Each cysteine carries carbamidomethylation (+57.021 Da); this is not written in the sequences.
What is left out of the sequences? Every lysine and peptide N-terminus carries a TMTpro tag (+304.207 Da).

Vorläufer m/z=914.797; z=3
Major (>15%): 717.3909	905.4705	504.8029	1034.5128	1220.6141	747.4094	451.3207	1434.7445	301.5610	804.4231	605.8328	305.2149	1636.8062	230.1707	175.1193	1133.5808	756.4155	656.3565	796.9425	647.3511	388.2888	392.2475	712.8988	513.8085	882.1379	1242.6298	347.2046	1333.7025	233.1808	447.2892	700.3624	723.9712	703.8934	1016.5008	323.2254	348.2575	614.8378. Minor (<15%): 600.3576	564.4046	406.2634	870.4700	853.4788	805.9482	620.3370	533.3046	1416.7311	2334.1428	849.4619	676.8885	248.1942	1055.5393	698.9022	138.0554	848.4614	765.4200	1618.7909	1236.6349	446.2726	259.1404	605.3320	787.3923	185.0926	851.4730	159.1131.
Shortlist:
* SKS[+79.9663]DSDTLSVETSPSSVATR (70%)
* S[+79.9663]KSDSDTLSVETSPSSVATR (25%)
Positional isomers that this scan does not fully resolve.
From protein: DNA (cytosine-5)-methyltransferase 1 (Dnmt1, P13864) | Protein positions: 138-157 | Species: Mus musculus
Explained peaks for the first candidate: 717.3909 y7; 905.4705 y9; 504.8029 b4-H3PO4++; 1034.5128 y10; 1220.6141 y12; 1434.7445 y14; 804.4231 y8; 605.8328 b6-H3PO4++; 305.2149 intact tag; 1636.8062 y16; 175.1193 y1; 1133.5808 y11; 756.4155 b9-H3PO4++; 656.3565 b7-H3PO4++; 392.2475 b1; 712.8988 b8-H3PO4++; 882.1379 parent-H3PO4+++; 347.2046 y3; 1333.7025 y13; 447.2892 b3-H3PO4++; 700.3624 y7-NH3; 1016.5008 y10-H2O; 870.4700 b11-H3PO4++; 805.9482 b10-H3PO4++; 620.3370 y6; 533.3046 y5; 1416.7311 y14-H2O; 1618.7909 y16-H2O; 446.2726 y4; 259.1404 y2-NH3; 787.3923 y8-NH3; 185.0926 internal SP

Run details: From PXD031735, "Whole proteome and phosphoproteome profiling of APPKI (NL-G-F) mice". Sample organism: Mus musculus. Recorded for this sample: material: brain. Digested with trypsin. The measurements used Q Exactive HF as the mass spectrometer and HCD for fragmentation.